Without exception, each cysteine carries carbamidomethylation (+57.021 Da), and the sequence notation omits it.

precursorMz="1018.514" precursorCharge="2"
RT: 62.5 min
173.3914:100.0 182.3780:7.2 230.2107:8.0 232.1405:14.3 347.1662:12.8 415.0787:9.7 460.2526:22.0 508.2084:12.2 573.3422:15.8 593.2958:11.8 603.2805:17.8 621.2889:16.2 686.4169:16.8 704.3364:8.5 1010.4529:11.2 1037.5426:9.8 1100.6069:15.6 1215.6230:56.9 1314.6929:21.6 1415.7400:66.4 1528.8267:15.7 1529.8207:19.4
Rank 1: no confident match
Measured neutral mass: 2035.013 Da

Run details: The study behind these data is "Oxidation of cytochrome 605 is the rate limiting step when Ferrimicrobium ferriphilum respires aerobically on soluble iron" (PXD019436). This sample is of Ferrimicrobium acidiphilum DSM 19497 origin. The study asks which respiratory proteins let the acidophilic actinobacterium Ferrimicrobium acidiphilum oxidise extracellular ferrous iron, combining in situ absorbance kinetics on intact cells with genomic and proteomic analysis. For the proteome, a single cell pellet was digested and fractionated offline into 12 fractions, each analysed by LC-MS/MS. Experimental condition: run type: fraction series; strain: DSM 19497; material: cells; fraction: basic reverse phase fraction 07. Digestion was done with trypsin. The instrument in this experiment was Orbitrap Fusion; ions were fragmented by HCD.